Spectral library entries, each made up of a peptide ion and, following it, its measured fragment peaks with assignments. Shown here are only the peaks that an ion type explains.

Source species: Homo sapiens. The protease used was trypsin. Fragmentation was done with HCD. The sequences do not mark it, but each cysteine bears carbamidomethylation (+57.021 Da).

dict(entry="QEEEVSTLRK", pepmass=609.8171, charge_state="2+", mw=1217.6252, peak_mz=[600.813,604.379,703.446,961.526,241.081,536.766,259.091,832.487,370.126,499.168,240.098,230.115,101.071,102.055,147.112,472.260,498.180,1090.562,129.102,472.755,407.744,112.087,258.107,416.296,517.346,527.761,130.086], RelativeIntensity=[100,47,30,24,20,18,17,17,15,11,9,9,9,9,5,5,5,4,4,4,3,3,3,3,3,3,3], ion=["precursor-H2O²⁺","y5","y6","y8","b2-NH3","b9²⁺","internal-EE","y7","b3-NH3","b4-NH3","b2-H2O","a2","a1","immonium E","y1","y8-H2O²⁺","b4-H2O","y9","y1-H2O","y8-NH3²⁺","y7-H2O²⁺","immonium R-NH3","b2","y3","y4","b9-H2O²⁺","y1-NH3"])
Reliability: 0.99

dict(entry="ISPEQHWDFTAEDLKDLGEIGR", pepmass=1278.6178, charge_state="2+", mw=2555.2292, peak_mz=[1178.564,644.374,1000.580,1678.832,1001.483,692.337,1864.911,1563.807,1269.618,759.401,355.162,993.442,878.416,1416.734,531.289,1115.610,1315.688,1057.006,664.341,1222.082,175.119,345.225,1140.511,887.493,492.220,1065.514,232.141,793.325,1556.662,1244.650,1170.061,2001.968,110.072,442.194,1056.504,932.954,227.102,850.418,1241.552,120.081,1169.553,678.298,1223.540,555.275,439.172,244.129,674.323,1797.850,324.146,1213.568], RelativeIntensity=[100,83,53,47,41,37,37,35,32,29,27,26,26,26,24,23,23,23,23,20,20,20,16,16,16,15,15,14,14,13,13,12,10,10,9,9,9,8,8,7,7,7,7,7,6,6,6,4,3,3], ion=["y20²⁺","y6","y9","y15","y17²⁺","b6","y16","y14","precursor-H2O²⁺","y7","internal-PEQ","b8","b7","y13","y5","y10","y12","y18-NH3²⁺","a6","y21²⁺","y1","y3","b9","y8","internal-PEQH","y18²⁺","y2","internal-PEQHWD","b13","y11","y20-NH3²⁺","y17","immonium H","internal-SPEQ","y18-H2O²⁺","y16²⁺","internal-PE","a7","b10","immonium F","y20-H2O²⁺","internal-PEQHW","b10-H2O","b5","internal-HWD","internal-KD","b6-H2O","b15","internal-HW","y21-NH3²⁺"])
Reliability: 0.99